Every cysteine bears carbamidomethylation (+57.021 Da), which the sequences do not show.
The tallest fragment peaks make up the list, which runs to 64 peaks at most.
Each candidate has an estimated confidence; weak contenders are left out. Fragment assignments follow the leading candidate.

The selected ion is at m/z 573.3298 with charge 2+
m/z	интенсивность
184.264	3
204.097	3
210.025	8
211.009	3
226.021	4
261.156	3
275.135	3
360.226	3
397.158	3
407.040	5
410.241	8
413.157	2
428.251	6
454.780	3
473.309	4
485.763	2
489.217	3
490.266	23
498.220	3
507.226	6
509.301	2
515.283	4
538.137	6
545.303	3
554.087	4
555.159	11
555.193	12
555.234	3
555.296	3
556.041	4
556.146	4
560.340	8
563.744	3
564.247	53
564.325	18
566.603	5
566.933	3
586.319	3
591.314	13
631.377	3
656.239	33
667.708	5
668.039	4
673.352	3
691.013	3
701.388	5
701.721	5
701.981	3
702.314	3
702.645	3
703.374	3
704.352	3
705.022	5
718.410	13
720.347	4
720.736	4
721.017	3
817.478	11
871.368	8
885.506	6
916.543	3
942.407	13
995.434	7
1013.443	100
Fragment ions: 261.156 y2, 360.226 y3, 410.241 b5-H2O, 428.251 b5, 473.309 y4, 509.301 y10^2, 515.283 b6, 560.340 y5, 564.325 parent-H2O^2, 586.319 b7, 631.377 y6, 673.352 b8, 701.388 y7-NH3, 718.410 y7, 817.478 y8, 885.506 b10, 916.543 y9
Likeliest peptide: GATVVSASLVNK
Match confidence: 0.99
Theoretical neutral mass: 1144.6452 Da; Precursor error: -0.1 ppm; Bond coverage: 9 of 11; Residues whose order the peaks leave open: G1-A2, N11-K12

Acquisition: The sample analysed here came from Staphylococcus aureus. Activity-based protein profiling was used to find active retaining glycosidases in methicillin-resistant Staphylococcus aureus as possible drug targets. Live USA300 JE2 cells were labelled with a cocktail of three biotinylated glycosidase probes or with DMSO vehicle, in three biological replicates, and the probe-bound proteins were enriched on streptavidin and identified by LC-MS/MS. Candidate enzymes were then tested by CRISPRi silencing for growth, biofilm formation and virulence. Recorded for this sample: strain: USA300 JE2; material: cells; medium: tryptic soy agar with 100 mM MgCl2; time: 24 h growth; extract: streptavidin enrichment of probe-labelled proteins. Peptides were generated by digestion with trypsin. Mass spectrometer: LTQ Orbitrap. Fragmentation method: CID.